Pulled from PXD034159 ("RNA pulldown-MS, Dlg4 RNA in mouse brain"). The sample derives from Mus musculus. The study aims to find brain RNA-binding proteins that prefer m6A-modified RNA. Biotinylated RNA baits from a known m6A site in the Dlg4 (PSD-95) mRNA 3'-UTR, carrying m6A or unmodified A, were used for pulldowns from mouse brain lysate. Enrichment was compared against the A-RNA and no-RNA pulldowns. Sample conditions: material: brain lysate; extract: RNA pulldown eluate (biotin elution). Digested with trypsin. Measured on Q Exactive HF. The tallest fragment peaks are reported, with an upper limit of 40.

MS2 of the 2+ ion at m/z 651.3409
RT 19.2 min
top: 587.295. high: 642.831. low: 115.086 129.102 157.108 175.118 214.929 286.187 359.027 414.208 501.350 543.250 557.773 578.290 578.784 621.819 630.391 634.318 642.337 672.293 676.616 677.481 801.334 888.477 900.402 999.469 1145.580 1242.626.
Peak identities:
129.102,y1-H2O
286.187,y2-NH3
414.208,b3
501.350,y4
543.250,b4
578.290,b9^2
630.391,y5
642.337,precursor-H2O^2
642.831,precursor-NH3^2
672.293,b5
801.334,b6
888.477,y7
900.402,b7
999.469,b8
1145.580,y9
Possible peptides:
- RQEEEEVVRK: 0.99
Formula: C53H92N18O20 | Monoisotopic mass: 1300.6735 Da | Error: -4.8 ppm | Share of listed intensity explained: 36% | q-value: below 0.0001 | Protein match: YTH domain-containing family protein 1 (Ythdf1, P59326) | Protein positions: 542-551 | Species: Mus musculus | Residues whose order the peaks leave open: Q2-E3